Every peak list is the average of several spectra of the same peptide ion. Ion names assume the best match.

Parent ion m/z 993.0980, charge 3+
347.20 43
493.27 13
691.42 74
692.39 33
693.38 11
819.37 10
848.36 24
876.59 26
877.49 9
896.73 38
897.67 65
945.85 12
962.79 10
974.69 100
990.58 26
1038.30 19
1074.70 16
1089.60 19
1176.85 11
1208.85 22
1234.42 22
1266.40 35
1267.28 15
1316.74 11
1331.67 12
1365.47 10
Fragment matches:
mz,ion
493.27,y4
691.42,y6
819.37,y7
876.59,y8
990.58,y9
1331.67,y12
1038.30,y18²⁺
1266.40,y23²⁺
1365.47,y25²⁺
347.20,b3
1089.60,y10 or b11
1234.42,b23-H2O²⁺ or b23-NH3²⁺
692.39,y6 13C
877.49,y8 13C
Interpretation: SC[Carbamidomethyl]VVDGN[Deamidated]VASVM[Oxidation]C[Carbamidomethyl]SYNQVNGKPTC[Carbamidomethyl]ADK, probability 35%; alternatively SC[Carbamidomethyl]VVDGNVASVM[Oxidation]C[Carbamidomethyl]SYN[Deamidated]QVNGKPTC[Carbamidomethyl]ADK, probability 20%; alternatively SC[Carbamidomethyl]VVDGNVASVM[Oxidation]C[Carbamidomethyl]SYNQ[Deamidated]VNGKPTC[Carbamidomethyl]ADK, probability 20%; alternatively SC[Carbamidomethyl]VVDGNVASVM[Oxidation]C[Carbamidomethyl]SYNQVN[Deamidated]GKPTC[Carbamidomethyl]ADK, probability 15%

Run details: The biological material was derived from Zea mays. Peptide fragmentation: HCD. Fragment tolerance: 0.5 m/z.